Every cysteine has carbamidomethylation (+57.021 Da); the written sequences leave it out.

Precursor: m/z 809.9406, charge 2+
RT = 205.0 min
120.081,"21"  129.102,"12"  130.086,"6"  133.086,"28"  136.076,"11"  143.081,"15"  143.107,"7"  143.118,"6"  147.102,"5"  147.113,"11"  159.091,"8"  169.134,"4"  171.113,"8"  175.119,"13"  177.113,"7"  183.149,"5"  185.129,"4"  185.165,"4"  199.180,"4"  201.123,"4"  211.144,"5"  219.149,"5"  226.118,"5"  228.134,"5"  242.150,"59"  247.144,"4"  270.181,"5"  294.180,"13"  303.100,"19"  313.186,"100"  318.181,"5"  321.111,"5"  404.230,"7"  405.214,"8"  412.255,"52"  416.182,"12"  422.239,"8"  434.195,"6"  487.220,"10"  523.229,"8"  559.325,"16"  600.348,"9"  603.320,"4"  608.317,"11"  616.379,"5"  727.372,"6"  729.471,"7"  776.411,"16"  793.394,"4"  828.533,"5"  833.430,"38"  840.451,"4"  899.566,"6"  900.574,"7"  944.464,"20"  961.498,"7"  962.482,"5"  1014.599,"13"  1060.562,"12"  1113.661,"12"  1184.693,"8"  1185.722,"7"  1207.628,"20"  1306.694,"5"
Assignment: (carb)-VVAVFVQGPAWQFK (secure)
Calculated monoisotopic mass: 1617.8667 Da | Mass error: -0.1 ppm | Intensity explained: 66% | From protein: Parafibromin (CDC73, Q6P1J9) | Protein's organism: Homo sapiens
Labelled peaks:
120.081  imm. F
129.102  y1-H2O
130.086  y1-NH3
143.081  b1
143.118  internal VA-CO
147.113  y1
159.091  imm. W
171.113  internal VA
219.149  internal VF-CO
226.118  internal GPA
228.134  internal VQ
242.150  b2
247.144  internal VF
270.181  internal VAV
294.180  y2
313.186  b3
318.181  internal AVF
404.230  y3-H2O
405.214  y3-NH3
412.255  b4
422.239  y3
559.325  b5
608.317  y4
776.411  y6
833.430  y7
944.464  y8-NH3
961.498  y8
1060.562  y9
1207.628  y10
1306.694  y11

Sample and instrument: The sample comes from Homo sapiens. Method-development study that tests isoelectric focusing of peptides on immobilized pH gradient (IPG) strips as a first fractionation dimension for deep shotgun proteomics of HEK293 cells. Different strip types, strip cutting schemes (e.g. 6 versus 24 pieces), peptide loads (25 µg, 250 µg, 1 mg) and elution steps were compared, with unfractionated digests as reference. Sample conditions: run type: fraction series; strain: HEK293; material: cells; dose: 250 µg peptide; fraction: 05. Peptides were generated by digestion with trypsin. Dissociation method: HCD.